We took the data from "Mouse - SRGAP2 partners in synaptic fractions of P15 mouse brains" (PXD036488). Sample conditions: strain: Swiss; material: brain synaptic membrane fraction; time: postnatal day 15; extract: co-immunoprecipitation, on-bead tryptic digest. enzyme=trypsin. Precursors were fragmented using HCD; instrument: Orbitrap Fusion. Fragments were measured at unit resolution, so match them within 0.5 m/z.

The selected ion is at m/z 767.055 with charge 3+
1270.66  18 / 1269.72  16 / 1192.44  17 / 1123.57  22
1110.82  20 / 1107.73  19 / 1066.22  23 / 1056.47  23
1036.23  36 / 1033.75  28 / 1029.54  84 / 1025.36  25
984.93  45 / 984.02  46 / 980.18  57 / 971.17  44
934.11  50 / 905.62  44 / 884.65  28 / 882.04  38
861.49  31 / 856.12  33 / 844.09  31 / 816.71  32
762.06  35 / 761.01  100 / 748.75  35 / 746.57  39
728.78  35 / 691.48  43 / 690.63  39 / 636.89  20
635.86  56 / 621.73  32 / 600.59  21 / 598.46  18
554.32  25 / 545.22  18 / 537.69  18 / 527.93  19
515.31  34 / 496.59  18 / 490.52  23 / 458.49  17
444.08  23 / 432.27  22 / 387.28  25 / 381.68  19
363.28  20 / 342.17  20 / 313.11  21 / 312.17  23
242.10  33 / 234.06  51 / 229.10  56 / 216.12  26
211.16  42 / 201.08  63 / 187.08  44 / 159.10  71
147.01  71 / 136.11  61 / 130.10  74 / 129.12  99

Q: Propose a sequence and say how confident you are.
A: DLLQEHRSQYPEIEEVVSK (almost certain)

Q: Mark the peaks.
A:
y1-H2O: 129.12
Imm-Y: 136.11
y1: 147.01
a2: 201.08
y2-H2O: 216.12
b2: 229.10
y2: 234.06
b3: 342.17
y4: 432.27
b8^2: 490.52
y9^2: 515.31
b9-H2O^2: 545.22
b9^2: 554.32
b10^2: 635.86
y18^3: 728.78
b12^2: 748.75
p-H2O^3: 761.01
b16^2: 984.02
y9: 1029.54
b17^2: 1033.75
y17^2: 1036.23
b9: 1107.73
y10: 1192.44
b10: 1270.66

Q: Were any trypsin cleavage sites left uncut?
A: No cut occurred after R7, so the count is 1.

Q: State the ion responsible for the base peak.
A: That's p-H2O^3 at m/z 761.01, in other words the whole peptide after loss of water.

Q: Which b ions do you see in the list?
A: b2, b3, b8, b9, b10, b12, b16 and b17.